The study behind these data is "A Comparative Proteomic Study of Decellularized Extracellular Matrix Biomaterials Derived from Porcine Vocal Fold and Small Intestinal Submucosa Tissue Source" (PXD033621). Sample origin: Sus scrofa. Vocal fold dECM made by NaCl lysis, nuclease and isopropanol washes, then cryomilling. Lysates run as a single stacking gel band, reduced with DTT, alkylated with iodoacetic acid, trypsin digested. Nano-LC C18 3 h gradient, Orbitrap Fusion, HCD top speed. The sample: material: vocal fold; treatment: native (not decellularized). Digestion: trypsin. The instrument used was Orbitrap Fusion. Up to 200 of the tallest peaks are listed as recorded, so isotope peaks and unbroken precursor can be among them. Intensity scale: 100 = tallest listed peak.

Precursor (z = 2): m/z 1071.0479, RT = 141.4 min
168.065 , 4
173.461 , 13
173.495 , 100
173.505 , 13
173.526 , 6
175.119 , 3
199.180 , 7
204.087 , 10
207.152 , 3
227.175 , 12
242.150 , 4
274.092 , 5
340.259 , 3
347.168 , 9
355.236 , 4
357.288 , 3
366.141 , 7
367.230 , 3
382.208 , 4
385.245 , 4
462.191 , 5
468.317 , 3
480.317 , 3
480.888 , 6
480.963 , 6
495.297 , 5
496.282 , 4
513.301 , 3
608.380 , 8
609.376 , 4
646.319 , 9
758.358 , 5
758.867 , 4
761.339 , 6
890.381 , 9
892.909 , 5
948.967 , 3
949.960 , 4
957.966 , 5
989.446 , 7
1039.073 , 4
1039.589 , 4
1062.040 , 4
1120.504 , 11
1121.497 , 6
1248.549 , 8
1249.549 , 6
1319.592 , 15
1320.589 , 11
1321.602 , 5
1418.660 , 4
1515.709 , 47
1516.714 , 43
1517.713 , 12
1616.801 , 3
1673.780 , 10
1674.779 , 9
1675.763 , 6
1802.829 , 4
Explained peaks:
| m/z | ion |
|---|---|
| 175.119 | y1+ |
| 347.168 | y3+ |
| 462.191 | y4+ |
| 646.319 | y6+ |
| 761.339 | y7+ |
| 890.381 | y8+ |
| 989.446 | y9+ |
| 1120.504 | y10+ |
| 1248.549 | y11+ |
| 1319.592 | y12+ |
| 1418.660 | y13+ |
| 1515.709 | y14+ |
| 758.358 | y14++ |
| 1673.780 | y16+ |
| 957.966 | y18++ |
| 227.175 | b2+ |
| 340.259 | b3+ |
| 468.317 | b4+ |
| 892.909 | y17-NH3++ |
| 948.967 | y18-H2O++ |
| 608.380 | b6-H2O+ |
| 199.180 | a2+ |
| 1062.040 | parent-H2O++ |
| 242.150 | int. LQ |
| 355.236 | int. LLQ |
| 1249.549 | y11+ M+1 |
| 1320.589 | y12+ M+1 |
| 1321.602 | y12+ M+2 |
| 1516.714 | y14+ M+1 |
| 1517.713 | y14+ M+2 |
| 1674.779 | y16+ M+1 |
Potential peptides: {"ILLQGTPVAQMVEDAIDGDR": "99%"}
Formula: C91H153N25O32S
Monoisotopic mass: 2140.0834 Da
Matched intensity: 55%
Cleavages seen: 15 of 19
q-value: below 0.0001
Observed mass: 2140.081 Da